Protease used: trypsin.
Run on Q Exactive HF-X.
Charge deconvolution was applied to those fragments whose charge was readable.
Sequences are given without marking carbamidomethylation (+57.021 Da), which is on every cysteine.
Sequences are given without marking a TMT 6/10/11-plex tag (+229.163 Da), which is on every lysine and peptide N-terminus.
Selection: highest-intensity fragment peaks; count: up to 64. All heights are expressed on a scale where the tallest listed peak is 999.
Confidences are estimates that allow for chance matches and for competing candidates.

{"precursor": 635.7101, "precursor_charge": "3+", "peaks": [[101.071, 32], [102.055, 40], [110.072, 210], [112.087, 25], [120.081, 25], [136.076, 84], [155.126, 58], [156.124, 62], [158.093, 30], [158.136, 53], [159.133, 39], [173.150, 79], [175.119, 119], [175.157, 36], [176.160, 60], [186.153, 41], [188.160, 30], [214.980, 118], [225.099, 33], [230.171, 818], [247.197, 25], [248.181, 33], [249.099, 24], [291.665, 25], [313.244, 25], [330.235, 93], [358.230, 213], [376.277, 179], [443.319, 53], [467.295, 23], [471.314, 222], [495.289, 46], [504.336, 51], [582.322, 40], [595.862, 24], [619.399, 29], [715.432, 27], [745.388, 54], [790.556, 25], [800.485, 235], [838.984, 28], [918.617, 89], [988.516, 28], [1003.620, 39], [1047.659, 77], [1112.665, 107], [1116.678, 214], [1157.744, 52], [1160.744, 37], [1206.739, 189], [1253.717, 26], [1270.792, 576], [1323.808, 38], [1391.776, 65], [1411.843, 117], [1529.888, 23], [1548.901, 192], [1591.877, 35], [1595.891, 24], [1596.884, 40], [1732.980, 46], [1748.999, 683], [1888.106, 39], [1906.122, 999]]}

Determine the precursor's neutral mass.
Mass (neutral) 1904.108 Da, computed as (m/z − 1.00728) × 3.

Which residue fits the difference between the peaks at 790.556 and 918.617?
The spacing of 128.061 matches glutamine (Q), whose residue mass is 128.059.

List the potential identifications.
QHSYIEQGKK
How sure: 0.99

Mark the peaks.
{"376.28": "y1", "790.56": "y3", "918.62": "y4", "1047.66": "y5", "1160.74": "y6", "1323.81": "y7", "358.23": "b1", "495.29": "b2", "582.32": "b3", "291.67": "b3(2+)", "745.39": "b4", "1529.89": "y9-H2O", "330.24": "a1", "467.30": "a2", "101.07": "immonium Q", "102.06": "immonium E", "110.07": "immonium H", "136.08": "immonium Y", "230.17": "tag ion"}

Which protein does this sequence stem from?
Transcriptional repressor CTCF (CTCF, P49711), residues 459 to 468.